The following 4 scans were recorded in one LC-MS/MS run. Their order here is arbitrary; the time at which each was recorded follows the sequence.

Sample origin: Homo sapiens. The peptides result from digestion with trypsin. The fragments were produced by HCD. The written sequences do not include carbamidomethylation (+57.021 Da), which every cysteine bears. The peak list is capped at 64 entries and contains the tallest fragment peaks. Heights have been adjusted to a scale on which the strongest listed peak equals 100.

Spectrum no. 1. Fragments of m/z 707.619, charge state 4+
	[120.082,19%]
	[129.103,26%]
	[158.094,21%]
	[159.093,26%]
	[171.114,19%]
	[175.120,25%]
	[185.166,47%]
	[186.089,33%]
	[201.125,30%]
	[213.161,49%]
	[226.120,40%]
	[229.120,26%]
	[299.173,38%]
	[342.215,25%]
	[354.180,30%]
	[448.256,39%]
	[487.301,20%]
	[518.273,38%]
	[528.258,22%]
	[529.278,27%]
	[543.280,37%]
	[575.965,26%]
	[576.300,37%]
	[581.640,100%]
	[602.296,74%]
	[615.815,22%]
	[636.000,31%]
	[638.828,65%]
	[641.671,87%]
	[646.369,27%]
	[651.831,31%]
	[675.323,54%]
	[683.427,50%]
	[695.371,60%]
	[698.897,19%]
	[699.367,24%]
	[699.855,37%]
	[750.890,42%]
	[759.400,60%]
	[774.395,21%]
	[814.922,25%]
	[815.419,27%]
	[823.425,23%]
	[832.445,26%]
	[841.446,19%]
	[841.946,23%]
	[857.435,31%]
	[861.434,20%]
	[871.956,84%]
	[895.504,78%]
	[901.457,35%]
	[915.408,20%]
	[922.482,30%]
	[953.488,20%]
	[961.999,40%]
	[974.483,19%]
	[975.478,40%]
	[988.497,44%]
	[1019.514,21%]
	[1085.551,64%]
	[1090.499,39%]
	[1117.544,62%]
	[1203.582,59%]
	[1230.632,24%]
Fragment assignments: 175.120 is y1+; 518.273 is y5+; 646.369 is y6+; 832.445 is y7+; 638.828 is y11++; 695.371 is y12++; 759.400 is y13++; 823.425 is y14++; 871.956 is y15++; 581.640 is y15+++; 953.488 is y16++; 636.000 is y16+++; 229.120 is b2+; 922.482 is b7+; 1085.551 is b8+; 543.280 is b8++; 158.094 is y1-NH3+; 815.419 is y7-NH3+; 750.890 is y13-NH3++; 814.922 is y14-NH3++; 201.125 is a2+; 354.180 is internal-PQQ; 159.093 is Imm-W
Sequences that fit:
- VEKEHWLYPQQITTNQWKNGATR: very high, 99%
Eluted at 39.2 min

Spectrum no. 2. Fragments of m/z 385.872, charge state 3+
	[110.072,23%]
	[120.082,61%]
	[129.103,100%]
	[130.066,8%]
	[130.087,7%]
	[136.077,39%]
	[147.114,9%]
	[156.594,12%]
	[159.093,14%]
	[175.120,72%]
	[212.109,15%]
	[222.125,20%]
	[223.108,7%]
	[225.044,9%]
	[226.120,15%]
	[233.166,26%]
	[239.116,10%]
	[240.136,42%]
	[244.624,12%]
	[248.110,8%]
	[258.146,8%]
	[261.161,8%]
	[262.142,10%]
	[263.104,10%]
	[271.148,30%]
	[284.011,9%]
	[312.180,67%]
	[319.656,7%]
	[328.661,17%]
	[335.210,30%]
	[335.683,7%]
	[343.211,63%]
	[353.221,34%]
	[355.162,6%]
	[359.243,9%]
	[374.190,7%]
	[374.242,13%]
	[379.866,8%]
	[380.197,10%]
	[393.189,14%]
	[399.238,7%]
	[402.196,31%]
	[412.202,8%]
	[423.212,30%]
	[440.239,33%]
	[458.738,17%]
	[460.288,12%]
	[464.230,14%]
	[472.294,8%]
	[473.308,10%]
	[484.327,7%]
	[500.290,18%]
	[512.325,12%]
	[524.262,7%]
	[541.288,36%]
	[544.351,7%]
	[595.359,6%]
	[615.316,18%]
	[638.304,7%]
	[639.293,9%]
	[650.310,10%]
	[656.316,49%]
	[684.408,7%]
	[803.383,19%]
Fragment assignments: 175.120 is y1+; 312.180 is y2+; 156.594 is y2++; 440.239 is y3+; 541.288 is y4+; 271.148 is y4++; 656.316 is y5+; 328.661 is y5++; 803.383 is y6+; 402.196 is y6++; 458.738 is y7++; 240.136 is b2+; 353.221 is b3+; 500.290 is b4+; 615.316 is b5+; 423.212 is y3-NH3+; 212.109 is y3-NH3++; 524.262 is y4-NH3+; 262.142 is y4-H2O++; 638.304 is y5-H2O+; 639.293 is y5-NH3+; 319.656 is y5-H2O++; 393.189 is y6-H2O++; 222.125 is b2-H2O+; 223.108 is b2-NH3+; 335.210 is b3-H2O+; 472.294 is a4+; 379.866 is precursor-H2O+++; 380.197 is precursor-NH3+++; 233.166 is internal-LF-CO; 261.161 is internal-LF; 263.104 is internal-FD; 110.072 is Imm-H; 120.082 is Imm-F
Sequences that fit:
- [-17.0265]-QKLFDTQHR: very high, 99%
Eluted at 30.7 min

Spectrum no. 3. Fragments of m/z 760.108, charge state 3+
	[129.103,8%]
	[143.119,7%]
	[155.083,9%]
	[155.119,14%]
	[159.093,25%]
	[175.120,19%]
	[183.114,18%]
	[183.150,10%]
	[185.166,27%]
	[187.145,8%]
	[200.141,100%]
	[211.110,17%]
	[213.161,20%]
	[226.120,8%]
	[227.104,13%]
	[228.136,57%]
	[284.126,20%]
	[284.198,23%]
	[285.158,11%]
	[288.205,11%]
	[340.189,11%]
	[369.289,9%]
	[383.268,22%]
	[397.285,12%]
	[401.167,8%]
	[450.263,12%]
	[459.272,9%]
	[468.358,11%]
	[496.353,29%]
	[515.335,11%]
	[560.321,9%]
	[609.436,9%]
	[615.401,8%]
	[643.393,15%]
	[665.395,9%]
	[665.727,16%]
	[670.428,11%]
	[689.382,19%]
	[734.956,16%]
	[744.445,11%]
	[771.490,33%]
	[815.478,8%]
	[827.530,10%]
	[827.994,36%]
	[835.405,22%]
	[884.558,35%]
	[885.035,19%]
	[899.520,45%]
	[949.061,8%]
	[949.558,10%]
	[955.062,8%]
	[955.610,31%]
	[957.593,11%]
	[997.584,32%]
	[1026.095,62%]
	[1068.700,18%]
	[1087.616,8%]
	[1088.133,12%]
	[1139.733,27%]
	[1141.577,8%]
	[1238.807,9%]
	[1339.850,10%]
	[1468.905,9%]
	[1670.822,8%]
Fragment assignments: 615.401 is y5+; 771.490 is y7+; 955.610 is y9+; 1068.700 is y10+; 1139.733 is y11+; 1238.807 is y12+; 1339.850 is y13+; 670.428 is y13++; 1468.905 is y14+; 734.956 is y14++; 827.994 is y15++; 949.061 is y17++; 997.584 is y18++; 665.395 is y18+++; 1026.095 is y19++; 228.136 is b2+; 285.158 is b3+; 129.103 is y1-H2O+; 211.110 is b2-NH3+; 200.141 is a2+; 155.083 is internal-GP; 227.104 is internal-PE; 284.126 is internal-GPE; 284.198 is internal-VAL; 340.189 is internal-PEL; 159.093 is Imm-W; 665.727 is y18+++ 13C; 949.558 is y17++ 13C
Sequences that fit:
- NLGPELWETVALALGVQRLAK: very high, 99%
Eluted at 59.0 min

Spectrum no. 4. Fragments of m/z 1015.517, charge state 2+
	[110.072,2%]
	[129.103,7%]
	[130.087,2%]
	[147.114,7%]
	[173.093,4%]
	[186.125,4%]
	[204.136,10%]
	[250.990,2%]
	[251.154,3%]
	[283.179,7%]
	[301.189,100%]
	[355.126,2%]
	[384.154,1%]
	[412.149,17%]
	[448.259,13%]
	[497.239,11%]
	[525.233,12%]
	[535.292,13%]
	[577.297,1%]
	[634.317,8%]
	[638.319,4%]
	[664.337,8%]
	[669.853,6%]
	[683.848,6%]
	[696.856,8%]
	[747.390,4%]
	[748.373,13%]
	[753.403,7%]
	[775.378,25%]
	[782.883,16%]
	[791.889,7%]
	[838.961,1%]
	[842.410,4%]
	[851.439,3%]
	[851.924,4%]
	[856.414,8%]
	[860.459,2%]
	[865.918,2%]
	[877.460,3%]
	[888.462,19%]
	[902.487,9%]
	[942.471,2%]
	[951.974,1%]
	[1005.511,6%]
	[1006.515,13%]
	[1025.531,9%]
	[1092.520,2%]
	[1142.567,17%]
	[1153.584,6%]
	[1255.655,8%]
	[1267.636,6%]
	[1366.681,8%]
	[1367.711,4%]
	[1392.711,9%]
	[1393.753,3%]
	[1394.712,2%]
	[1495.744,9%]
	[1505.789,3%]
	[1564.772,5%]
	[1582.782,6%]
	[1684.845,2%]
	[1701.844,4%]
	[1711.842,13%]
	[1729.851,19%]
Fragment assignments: 147.114 is y1+; 204.136 is y2+; 301.189 is y3+; 448.259 is y4+; 535.292 is y5+; 664.337 is y6+; 877.460 is y8+; 1005.511 is y9+; 1142.567 is y10+; 1255.655 is y11+; 1392.711 is y12+; 696.856 is y12++; 1505.789 is y13+; 753.403 is y13++; 902.487 is y17++; 355.126 is b4+; 412.149 is b5+; 525.233 is b6+; 638.319 is b7+; 775.378 is b8+; 888.462 is b9+; 1025.531 is b10+; 1153.584 is b11+; 577.297 is b11++; 1267.636 is b12+; 634.317 is b12++; 1366.681 is b13+; 683.848 is b13++; 1495.744 is b14+; 748.373 is b14++; 1582.782 is b15+; 791.889 is b15++; 1729.851 is b16+; 942.471 is b18++; 129.103 is y1-H2O+; 130.087 is y1-NH3+; 186.125 is y2-H2O+; 283.179 is y3-H2O+; 1564.772 is b15-H2O+; 782.883 is b15-H2O++; 1711.842 is b16-H2O+; 856.414 is b16-H2O++; 384.154 is a5+; 497.239 is a6+; 1701.844 is a16+; 1006.515 is precursor-H2O++; 251.154 is internal-LH; 110.072 is Imm-H
Sequences that fit:
- [-17.0265]-QDAGGILHIHQNVESFPGK: very high, 99%
Eluted at 68.7 min